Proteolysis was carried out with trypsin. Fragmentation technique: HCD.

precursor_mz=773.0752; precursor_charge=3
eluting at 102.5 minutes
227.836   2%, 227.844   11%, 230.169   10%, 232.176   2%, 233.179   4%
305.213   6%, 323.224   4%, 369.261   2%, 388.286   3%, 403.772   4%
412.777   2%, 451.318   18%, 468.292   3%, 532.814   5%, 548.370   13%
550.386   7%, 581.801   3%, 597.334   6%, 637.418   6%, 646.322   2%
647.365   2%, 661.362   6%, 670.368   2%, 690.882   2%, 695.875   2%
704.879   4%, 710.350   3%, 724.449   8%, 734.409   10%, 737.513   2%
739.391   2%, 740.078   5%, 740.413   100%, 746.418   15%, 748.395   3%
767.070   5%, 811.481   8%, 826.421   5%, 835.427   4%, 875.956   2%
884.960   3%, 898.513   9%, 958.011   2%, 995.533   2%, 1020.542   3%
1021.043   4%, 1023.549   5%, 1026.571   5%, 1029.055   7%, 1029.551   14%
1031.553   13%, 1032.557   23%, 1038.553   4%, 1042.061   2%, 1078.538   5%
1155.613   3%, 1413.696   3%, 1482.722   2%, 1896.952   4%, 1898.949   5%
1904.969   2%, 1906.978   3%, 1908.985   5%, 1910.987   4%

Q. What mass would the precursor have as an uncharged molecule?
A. The m/z less the proton mass (1.00728), all multiplied by 3, is 2316.204 Da.

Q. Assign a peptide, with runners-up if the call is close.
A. (tmtpro)-K(tmtpro)S(ph)EEEQSSSSVK(tmtpro) 99%

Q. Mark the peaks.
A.
  305.213 tag ion
  369.261 b1^2
  403.772 b2-98^2
  451.318 y1
  468.292 b3-98^2
  532.814 b4-98^2
  550.386 y2
  581.801 b4^2
  597.334 b5-98^2
  637.418 y3
  646.322 b5^2
  661.362 b6-98^2
  704.879 b7-98^2
  710.350 b6^2
  724.449 y4
  737.513 b1
  740.413 precursor-98^3
  748.395 b8-98^2
  767.070 precursor-18^3
  811.481 y5
  835.427 b10-98^2
  884.960 b11-98^2
  898.513 y6
  1026.571 y7
  1155.613 y8
  1413.696 y10
  1482.722 y11-98

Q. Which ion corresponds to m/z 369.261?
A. m/z 369.261: b1^2, the first residue (K), charge 2+.

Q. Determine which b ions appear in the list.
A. b1, b4, b5 and b6.

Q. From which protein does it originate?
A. Heterogeneous nuclear ribonucleoproteins C1/C2 (HNRNPC, P07910), residues 232 to 243.

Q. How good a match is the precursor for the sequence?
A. Using the theoretical m/z of 773.0750, one obtains an error of +0.3 ppm.